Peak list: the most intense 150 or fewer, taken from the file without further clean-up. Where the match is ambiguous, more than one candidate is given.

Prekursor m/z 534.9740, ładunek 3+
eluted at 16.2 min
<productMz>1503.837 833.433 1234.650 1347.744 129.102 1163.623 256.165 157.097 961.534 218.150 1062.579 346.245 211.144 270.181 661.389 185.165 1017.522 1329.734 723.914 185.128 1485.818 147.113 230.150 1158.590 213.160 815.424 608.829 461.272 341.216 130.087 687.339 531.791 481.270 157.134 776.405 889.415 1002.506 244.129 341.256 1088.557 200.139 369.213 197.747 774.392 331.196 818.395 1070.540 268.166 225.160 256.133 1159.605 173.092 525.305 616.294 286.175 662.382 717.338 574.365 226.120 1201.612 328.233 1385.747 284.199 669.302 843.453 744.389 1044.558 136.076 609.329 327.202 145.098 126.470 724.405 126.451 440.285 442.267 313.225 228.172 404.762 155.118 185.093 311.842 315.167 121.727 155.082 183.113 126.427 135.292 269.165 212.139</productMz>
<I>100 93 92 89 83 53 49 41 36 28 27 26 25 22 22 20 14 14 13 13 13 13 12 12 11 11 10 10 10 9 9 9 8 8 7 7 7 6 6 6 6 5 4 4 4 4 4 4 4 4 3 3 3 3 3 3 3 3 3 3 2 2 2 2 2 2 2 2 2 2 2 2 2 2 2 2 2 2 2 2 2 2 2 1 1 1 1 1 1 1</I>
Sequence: VGVLATTKGDSLDKAK (secure, 99%)
Modifications: none | Calculated monoisotopic mass: 1601.8988 Da | Precursor mass error: +0.8 ppm | Cleavages seen: 15 of 15 | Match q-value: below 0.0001 | From protein: Catalase (SMACR_06468, A0A8S8ZN54) | Precursor neutral mass: 1601.900 Da | Order taken from the database: none
Annotated peaks:
147.113: y1
218.150: y2
346.245: y3
461.272: y4
574.365: y5
661.389: y6
331.196: y6^2
776.405: y7
833.433: y8
961.534: y9
481.270: y9^2
1062.579: y10
531.791: y10^2
1163.623: y11
1234.650: y12
1347.744: y13
723.914: y14^2
1503.837: y15
157.097: b2
256.165: b3
440.285: b5
1385.747: b14
130.087: y1-17
200.139: y2-18
328.233: y3-18
815.424: y8-18
1044.558: y10-18
608.829: y12-18^2
1329.734: y13-18
1485.818: y15-18
129.102: a2
228.172: a3
145.098: int AT-28
155.082: int AT-18
157.134: int LA-28
173.092: int AT
185.128: int LA
185.165: int VL-28
212.139: int TK-18
213.160: int VL
230.150: int TK
244.129: int DK
268.166: int LAT-18
270.181: int GVL
284.199: int VLA
286.175: int LAT
315.167: int DKA
341.216: int GVLA
609.329: y12-18^2 iso1

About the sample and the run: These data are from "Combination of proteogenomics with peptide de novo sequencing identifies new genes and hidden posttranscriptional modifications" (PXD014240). Source organism: Sordaria macrospora. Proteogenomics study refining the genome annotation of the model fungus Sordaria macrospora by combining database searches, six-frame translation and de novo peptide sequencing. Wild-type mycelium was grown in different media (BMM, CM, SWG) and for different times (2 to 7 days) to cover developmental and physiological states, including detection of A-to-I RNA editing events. Experimental condition: strain: R19027 (wild type); genotype: wild type; genome: PRJNA391581; material: mycelium; time: 7 days; medium: BMM liquid medium; method: trypsin digestion, pH 8. Digested with trypsin.